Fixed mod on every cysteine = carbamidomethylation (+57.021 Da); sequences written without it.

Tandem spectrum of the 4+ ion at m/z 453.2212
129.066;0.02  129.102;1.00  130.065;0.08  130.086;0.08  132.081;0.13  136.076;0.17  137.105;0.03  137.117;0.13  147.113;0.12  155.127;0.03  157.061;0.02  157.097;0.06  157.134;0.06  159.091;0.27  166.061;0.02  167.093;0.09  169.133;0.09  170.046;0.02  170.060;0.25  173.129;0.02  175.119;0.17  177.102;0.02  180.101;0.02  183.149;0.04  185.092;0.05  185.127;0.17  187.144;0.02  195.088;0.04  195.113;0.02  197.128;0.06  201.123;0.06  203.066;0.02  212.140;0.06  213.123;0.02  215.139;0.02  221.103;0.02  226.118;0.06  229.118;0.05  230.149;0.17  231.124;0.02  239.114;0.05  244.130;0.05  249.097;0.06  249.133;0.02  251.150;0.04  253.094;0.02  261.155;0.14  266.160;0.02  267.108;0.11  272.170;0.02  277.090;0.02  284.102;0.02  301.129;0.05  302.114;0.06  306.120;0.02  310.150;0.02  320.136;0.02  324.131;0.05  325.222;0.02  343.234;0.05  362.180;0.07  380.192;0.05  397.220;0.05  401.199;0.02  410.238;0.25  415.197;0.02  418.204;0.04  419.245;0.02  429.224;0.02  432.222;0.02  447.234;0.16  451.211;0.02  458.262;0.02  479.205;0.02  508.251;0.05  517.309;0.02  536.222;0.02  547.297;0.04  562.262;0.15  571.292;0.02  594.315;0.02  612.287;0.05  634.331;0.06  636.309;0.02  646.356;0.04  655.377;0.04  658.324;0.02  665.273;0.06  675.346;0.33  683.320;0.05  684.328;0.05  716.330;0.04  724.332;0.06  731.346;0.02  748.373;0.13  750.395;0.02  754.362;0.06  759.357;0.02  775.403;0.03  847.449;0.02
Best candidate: [+43.0058]-LQEYDSLAATLDWNK (90%)
Molecular formula: C80H120N20O28 | Calculated monoisotopic mass: 1808.8581 Da
What each peak is:
147.113 y1 +K
261.155 y2 +N
447.234 y3 +W
562.262 y4 +D
675.346 y5 +L
157.097 b1 +[+43.0058]-L
130.086 y1-NH3
244.130 y2-NH3
429.224 y3-H2O
658.324 y5-NH3
754.362 y13-H2O++
129.102 a1
415.197 int(LDW)
136.076 immonium Y
159.091 immonium W

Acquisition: This one is from Homo sapiens. Conditions of this sample: material: ectopic endometriotic stromal cells; method: SILAC spike-in standard, Q Exactive LC-MS/MS. The peptide ions were fragmented by HCD.